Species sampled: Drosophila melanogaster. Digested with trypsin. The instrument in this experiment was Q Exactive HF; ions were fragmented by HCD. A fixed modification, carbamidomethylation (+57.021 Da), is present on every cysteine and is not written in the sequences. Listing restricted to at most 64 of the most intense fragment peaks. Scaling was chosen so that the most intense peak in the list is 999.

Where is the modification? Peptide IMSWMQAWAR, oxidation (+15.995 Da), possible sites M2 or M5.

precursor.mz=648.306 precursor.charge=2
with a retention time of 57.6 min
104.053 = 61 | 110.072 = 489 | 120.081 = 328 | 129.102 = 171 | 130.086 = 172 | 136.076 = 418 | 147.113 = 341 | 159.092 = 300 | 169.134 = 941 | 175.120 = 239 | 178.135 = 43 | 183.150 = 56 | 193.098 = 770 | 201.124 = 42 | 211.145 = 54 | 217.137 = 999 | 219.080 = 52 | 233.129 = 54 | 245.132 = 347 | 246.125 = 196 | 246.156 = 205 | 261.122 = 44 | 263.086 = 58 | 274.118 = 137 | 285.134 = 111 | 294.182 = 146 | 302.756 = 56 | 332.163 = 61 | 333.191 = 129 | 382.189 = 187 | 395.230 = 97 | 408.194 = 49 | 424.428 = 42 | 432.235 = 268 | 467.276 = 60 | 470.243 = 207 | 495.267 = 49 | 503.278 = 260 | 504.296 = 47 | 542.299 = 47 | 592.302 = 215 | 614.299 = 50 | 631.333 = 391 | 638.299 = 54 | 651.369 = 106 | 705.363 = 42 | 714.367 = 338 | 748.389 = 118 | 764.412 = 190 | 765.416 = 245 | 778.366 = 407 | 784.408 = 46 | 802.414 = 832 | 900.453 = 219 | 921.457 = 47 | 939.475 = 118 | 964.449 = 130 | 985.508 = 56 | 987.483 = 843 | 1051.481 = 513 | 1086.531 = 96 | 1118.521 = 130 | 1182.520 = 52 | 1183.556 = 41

Checked against b2 at 245.132, y6 at 778.366 and y8 at 1051.481: M5 fits, no fit for M2. The site is M5: IMSWM(ox)QAWAR.

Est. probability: 0.99
Assignments: 104.053 imm M, 159.092 imm W, 175.120 y1, 217.137 a2, 245.132 b2, 246.156 y2, 332.163 b3, 432.235 y3, 503.278 y4, 614.299 y5-NH3, 631.333 y5, 714.367 y6-CH4SO, 778.366 y6, 900.453 y7-CH4SO, 964.449 y7, 987.483 y8-CH4SO, 1051.481 y8, 1118.521 y9-CH4SO, 1182.520 y9
Another precursor seems to contribute: IPFHPYFTFK (2+), giving 147.113 y1, 211.145 b2, 294.182 y2, 395.230 y3, 542.299 y4, 705.363 y5, 802.414 y6, 939.475 y7